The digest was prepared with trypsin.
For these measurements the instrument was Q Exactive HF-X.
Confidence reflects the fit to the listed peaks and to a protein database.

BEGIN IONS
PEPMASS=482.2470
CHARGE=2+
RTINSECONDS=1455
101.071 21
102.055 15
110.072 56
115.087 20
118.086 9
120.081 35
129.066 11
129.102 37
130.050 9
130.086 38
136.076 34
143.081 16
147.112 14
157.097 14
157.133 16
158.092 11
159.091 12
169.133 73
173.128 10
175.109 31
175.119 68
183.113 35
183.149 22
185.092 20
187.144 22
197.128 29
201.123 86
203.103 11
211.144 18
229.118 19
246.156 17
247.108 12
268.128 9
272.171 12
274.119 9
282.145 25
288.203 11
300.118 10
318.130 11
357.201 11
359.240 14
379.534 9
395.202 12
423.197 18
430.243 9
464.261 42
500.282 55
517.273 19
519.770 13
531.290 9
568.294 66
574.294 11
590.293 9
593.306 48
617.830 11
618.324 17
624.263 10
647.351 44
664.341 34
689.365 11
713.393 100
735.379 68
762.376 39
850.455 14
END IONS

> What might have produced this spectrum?
EVAAEFAAR (confidence 0.99)

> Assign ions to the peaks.
102.055 [a1], 120.081 [Imm-F], 158.092 [y1-NH3], 175.119 [y1], 201.123 [a2], 229.118 [b2], 246.156 [y2], 282.145 [b3-H2O], 464.261 [y4], 593.306 [y5], 664.341 [y6], 735.379 [y7]

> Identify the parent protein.
Carboxylic ester hydrolase (lipT, O53488, Mycobacterium tuberculosis), residues 240 to 248.

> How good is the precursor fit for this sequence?
By calculation the m/z is 482.2483, which means an error of -2.8 ppm.

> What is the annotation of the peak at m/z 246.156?
The signal at m/z 246.156 corresponds to y2, namely the last 2 residues (AR), charge 1+.